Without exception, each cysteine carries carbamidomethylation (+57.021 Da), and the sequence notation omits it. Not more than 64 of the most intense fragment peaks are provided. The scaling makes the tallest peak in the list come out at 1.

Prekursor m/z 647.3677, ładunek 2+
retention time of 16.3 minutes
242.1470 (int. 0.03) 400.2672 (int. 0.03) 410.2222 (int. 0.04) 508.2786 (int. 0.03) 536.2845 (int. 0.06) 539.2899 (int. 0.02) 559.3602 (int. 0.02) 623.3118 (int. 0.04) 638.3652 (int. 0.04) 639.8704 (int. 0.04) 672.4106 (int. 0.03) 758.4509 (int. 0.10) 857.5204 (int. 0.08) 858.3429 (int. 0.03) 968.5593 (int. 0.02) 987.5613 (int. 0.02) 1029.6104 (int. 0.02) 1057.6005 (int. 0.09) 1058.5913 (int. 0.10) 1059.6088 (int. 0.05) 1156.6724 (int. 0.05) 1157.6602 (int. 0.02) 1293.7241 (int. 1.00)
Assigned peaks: y3 at 400.2672 | b5 at 536.2845 | b6 at 623.3118 | precursor-18(2+) at 638.3652 | y7 at 758.4509 | y8 at 857.5204 | y9-18 at 968.5593 | y10 at 1057.6005 | y11 at 1156.6724 | precursor at 1293.7241
Top candidate: HVAEVSISAKPR
Probability: 99%
Modifications: none
Calculated mass: 1292.7201 Da
Matched intensity: 77%
Order not shown by the fragments: A3-E4, I7-A9, K10-R12

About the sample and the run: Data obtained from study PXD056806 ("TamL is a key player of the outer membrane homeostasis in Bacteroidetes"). Taxonomy: Flavobacterium johnsoniae. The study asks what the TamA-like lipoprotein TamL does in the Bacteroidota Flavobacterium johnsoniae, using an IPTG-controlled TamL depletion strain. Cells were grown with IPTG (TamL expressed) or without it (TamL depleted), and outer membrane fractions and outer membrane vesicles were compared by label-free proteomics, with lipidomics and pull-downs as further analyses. Conditions of this sample: medium: CYE medium. The digest was prepared with trypsin. Analysis was carried out on timsTOF Pro.